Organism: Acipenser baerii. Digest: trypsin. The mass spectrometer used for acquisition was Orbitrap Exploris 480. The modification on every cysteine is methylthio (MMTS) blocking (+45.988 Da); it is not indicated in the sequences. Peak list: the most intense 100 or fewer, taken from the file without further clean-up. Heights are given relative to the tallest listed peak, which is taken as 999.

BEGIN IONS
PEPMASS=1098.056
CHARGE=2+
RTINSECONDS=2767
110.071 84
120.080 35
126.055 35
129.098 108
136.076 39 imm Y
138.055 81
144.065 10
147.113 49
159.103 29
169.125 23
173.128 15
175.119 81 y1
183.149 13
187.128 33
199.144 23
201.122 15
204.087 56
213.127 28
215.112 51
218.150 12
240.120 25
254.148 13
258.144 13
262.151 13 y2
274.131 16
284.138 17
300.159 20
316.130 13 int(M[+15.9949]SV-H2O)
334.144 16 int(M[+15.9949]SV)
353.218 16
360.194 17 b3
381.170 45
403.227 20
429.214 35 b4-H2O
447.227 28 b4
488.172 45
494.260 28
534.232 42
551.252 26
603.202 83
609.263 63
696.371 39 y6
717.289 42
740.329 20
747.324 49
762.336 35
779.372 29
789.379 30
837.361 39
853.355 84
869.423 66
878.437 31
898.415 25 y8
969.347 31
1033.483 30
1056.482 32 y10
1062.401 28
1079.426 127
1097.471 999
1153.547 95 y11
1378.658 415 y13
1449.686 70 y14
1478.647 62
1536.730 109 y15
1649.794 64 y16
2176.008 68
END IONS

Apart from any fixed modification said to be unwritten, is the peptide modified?
Yes (oxidation on M3).

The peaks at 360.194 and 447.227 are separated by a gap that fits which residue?
The gap comes to 87.033. The residue that fits is serine (S), residue mass 87.032.

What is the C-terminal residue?
Residue: arginine (R).

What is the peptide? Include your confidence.
VLM[+15.9949]SVLSAPQPSASDLSYASR
Probability correct: 99%

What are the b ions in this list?
b3 and b4.

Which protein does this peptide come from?
Alpha-2-macroglobulin (E1U341), residues 226 to 246.